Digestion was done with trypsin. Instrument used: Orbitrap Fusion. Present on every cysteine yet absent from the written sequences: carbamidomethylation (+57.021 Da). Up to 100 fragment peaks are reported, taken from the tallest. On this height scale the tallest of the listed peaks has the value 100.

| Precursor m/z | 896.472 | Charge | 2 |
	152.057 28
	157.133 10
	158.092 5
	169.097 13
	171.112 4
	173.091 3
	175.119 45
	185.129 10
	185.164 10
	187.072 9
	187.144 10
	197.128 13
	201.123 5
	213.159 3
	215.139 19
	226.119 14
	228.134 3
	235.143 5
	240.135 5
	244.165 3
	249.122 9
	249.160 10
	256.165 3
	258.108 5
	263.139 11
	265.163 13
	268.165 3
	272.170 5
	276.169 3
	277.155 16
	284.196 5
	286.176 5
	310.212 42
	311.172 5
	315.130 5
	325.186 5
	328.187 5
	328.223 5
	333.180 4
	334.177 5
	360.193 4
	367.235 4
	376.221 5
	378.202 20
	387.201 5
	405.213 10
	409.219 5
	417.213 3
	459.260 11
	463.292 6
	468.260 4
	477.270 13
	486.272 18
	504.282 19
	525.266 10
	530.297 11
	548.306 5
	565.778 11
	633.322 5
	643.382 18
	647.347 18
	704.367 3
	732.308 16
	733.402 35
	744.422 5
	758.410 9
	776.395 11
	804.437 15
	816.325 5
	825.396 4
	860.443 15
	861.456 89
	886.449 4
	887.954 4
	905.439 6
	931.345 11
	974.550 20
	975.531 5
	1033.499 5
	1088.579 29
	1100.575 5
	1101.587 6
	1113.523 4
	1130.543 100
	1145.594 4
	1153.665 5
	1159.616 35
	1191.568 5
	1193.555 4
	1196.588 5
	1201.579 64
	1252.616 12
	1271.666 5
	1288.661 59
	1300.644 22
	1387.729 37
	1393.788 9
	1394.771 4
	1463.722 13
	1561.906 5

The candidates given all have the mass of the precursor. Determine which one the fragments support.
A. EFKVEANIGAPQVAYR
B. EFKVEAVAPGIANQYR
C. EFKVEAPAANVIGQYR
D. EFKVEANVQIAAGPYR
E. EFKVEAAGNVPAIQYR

Selected: A, EFKVEANIGAPQVAYR. Matched ions (b and y): 15 for A, 11 for B, 10 for C, 11 for D and 10 for E.

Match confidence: very strong, 99%
Ion assignments: y_8 861.456, y_12 1288.661, y_1 175.119, y_13 1387.729, y_11 1159.616, y_6 733.402, y_10 1088.579, y_9 974.550, b_4 504.282, b_4-H2O 486.272, y_7 804.437, internal-GAP 226.119, b_3 405.213, y_14 2+ 758.410, a_2 249.122, internal-EAN 315.130, internal-VAY 334.177, internal-PQV 325.186, y_3 409.219, b_3-H2O 387.201, y_1-NH3 158.092, b_5 633.322, precursor-NH3 2+ 887.954, b_6 704.367